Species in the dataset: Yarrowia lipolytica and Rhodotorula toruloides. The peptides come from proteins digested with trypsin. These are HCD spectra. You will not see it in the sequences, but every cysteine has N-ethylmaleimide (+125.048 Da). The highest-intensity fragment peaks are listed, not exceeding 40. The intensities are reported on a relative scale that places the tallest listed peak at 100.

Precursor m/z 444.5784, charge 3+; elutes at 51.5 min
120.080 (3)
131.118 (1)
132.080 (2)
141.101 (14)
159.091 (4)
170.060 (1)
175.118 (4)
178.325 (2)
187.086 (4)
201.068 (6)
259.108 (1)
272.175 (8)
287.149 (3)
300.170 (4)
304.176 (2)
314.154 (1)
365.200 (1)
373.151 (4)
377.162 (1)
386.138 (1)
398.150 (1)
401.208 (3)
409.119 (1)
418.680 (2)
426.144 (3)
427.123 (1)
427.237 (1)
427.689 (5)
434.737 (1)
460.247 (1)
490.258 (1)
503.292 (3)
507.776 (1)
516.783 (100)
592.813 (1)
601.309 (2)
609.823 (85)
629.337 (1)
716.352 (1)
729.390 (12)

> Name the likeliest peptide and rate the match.
LWFRPEVQTR
Estimated confidence: 98%
Runners-up: none

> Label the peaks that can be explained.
[(120.080, "immonium F"), (159.091, "immonium W"), (175.118, "y_1"), (272.175, "a_2"), (300.170, "b_2"), (304.176, "int(FR)"), (365.200, "y_6++"), (434.737, "y_7-NH3++"), (490.258, "int(WFR)"), (503.292, "y_4"), (507.776, "y_8-H2O++"), (516.783, "y_8++"), (601.309, "y_9-NH3++"), (609.823, "y_9++"), (729.390, "y_6")]

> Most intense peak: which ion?
Peak m/z 516.783 -> y_8++: the last 8 residues (FRPEVQTR), charge 2+.